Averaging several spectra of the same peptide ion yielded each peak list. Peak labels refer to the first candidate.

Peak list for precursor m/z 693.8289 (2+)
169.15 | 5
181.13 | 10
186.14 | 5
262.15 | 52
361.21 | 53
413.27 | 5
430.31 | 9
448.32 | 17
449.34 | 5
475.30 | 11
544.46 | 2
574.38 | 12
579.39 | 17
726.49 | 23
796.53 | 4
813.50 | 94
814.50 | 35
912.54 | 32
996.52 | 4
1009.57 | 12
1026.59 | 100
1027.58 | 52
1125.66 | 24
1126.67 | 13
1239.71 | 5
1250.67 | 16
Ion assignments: y4 at 448.32; y5 at 579.39; y6 at 726.49; y7 at 813.50; y8 at 912.54; y9 at 1026.59; y10 at 1125.66; y11 at 1239.71; b4 at 475.30; b5 at 574.38; y4-H2O at 430.31; y7-NH3 at 796.53; b2 or y2 at 262.15; b3 or y3 at 361.21; y9-NH3 or b9-NH3 at 1009.57; y4 M+1 at 449.34; y7 M+1 at 814.50; y9 M+1 at 1027.58; y10 M+1 at 1126.67
Top candidate: M(ox)NVNVSFMSVSR
Estimated probability: 99%
Calculated mass: 1385.6432 Da
Bond coverage: 8 of 11
Order not shown by the fragments: S9-R12

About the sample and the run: Sample organism: Zea mays. MS/MS fragmentation: HCD. Fragment masses are of low resolution, good to about 0.5 m/z.